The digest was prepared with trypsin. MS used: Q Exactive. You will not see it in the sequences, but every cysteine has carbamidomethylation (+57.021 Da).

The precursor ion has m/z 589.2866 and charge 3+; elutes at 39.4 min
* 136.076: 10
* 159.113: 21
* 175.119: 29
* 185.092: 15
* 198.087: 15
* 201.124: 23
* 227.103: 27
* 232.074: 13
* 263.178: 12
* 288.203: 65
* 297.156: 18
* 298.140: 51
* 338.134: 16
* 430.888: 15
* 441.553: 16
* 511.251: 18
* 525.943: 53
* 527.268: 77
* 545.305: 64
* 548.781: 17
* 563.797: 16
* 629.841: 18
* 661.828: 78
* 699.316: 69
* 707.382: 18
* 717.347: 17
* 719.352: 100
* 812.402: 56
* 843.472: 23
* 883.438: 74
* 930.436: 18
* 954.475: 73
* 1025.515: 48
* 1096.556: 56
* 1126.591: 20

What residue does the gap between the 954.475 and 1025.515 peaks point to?
The step is 71.040; alanine (A) has residue mass 71.037 and matches it.

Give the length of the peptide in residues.
Number of residues: 18.

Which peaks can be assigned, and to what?
y(1)+ +R	175.119
y(4)+ +HQS	527.268
y(6)+ +GD	699.316
y(7)+ +L	812.402
y(8)+ +A	883.438
y(9)+ +A	954.475
y(10)+ +A	1025.515
y(11)+ +A	1096.556
y(11)++	548.781
y(13)++ +PE	661.828
y(14)-H2O++	717.347
b(3)-H2O+	198.087
b(4)-H2O+	297.156
int(EP)	227.103
int(PEA)	298.140
int(PEAAAA)	511.251

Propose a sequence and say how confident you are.
GASVEPEAAAALGDHQSR
How sure: secure, 99%
Next best: none